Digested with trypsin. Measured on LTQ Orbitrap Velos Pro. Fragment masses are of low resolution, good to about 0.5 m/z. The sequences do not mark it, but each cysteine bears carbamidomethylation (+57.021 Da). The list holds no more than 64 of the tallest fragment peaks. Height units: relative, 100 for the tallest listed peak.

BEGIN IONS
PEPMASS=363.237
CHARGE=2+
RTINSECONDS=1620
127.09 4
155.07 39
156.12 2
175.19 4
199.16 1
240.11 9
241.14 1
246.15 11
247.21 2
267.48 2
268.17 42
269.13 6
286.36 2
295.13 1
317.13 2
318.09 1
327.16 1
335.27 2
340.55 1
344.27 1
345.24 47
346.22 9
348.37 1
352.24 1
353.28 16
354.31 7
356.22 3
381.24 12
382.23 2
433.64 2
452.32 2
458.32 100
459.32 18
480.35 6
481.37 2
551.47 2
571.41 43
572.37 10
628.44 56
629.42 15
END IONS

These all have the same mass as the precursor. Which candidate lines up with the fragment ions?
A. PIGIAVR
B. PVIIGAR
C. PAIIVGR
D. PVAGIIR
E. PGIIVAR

The answer is E. Matches (b and y ions) = 8 for A, 5 for B, 3 for C, 5 for D and 12 for E.

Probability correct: 99%
Marked peaks: 175.19 [y1 +R] | 246.15 [y2 +A] | 345.24 [y3 +V] | 458.32 [y4 +I] | 571.41 [y5 +I] | 628.44 [y6 +G] | 155.07 [b2 +PG] | 268.17 [b3 +I] | 381.24 [b4 +I] | 480.35 [b5 +V] | 551.47 [b6 +A] | 127.09 [a2] | 240.11 [a3] | 353.28 [a4] | 382.23 [b4 M+1] | 459.32 [y4 M+1] | 481.37 [b5 M+1] | 572.37 [y5 M+1] | 629.42 [y6 M+1]